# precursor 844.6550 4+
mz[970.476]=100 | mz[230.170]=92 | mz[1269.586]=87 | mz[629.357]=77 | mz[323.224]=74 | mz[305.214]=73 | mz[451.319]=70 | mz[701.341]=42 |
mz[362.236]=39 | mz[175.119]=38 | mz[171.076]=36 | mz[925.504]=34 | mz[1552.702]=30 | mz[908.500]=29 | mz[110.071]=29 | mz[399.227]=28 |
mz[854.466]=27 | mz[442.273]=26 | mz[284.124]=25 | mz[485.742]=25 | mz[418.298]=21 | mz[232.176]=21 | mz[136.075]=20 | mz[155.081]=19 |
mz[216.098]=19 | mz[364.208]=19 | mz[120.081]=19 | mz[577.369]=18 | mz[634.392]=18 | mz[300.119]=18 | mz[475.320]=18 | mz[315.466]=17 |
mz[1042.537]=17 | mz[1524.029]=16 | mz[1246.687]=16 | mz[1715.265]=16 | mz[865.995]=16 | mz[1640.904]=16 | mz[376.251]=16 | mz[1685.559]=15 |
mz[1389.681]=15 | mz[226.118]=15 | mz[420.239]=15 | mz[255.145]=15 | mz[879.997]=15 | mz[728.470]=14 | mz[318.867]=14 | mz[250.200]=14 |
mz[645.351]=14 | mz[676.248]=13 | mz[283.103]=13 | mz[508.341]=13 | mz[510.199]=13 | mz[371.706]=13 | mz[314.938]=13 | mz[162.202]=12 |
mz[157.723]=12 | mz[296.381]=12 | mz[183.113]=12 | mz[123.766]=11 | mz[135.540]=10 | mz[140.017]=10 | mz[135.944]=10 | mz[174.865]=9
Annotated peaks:
- 120.081: immonium F
- 175.119: y1
- 226.118: internal-GPA
- 255.145: y2-17
- 284.124: internal-PGE
- 300.119: internal-GEP[Oxidation]
- 305.214: whole tag
- 362.236: b1
- 485.742: y10^2+
- 629.357: b4
- 701.341: y7
- 854.466: b7
- 925.504: b8
- 970.476: y10
- 1269.586: y13
- 1552.702: y16
Match: [TMTpro]-GPP[Oxidation]GPAGAP[Oxidation]GPQGFQGNPGEP[Oxidation]GEP[Oxidation]GVSGPMGPR 35%

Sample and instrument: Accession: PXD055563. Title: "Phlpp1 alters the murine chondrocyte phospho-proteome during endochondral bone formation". Origin (species): Mus musculus. Sample details: material: chondrocytes; extract: total protein (unenriched); fraction: 05. Protease: trypsin. Mass spectrometer: Orbitrap Fusion Lumos.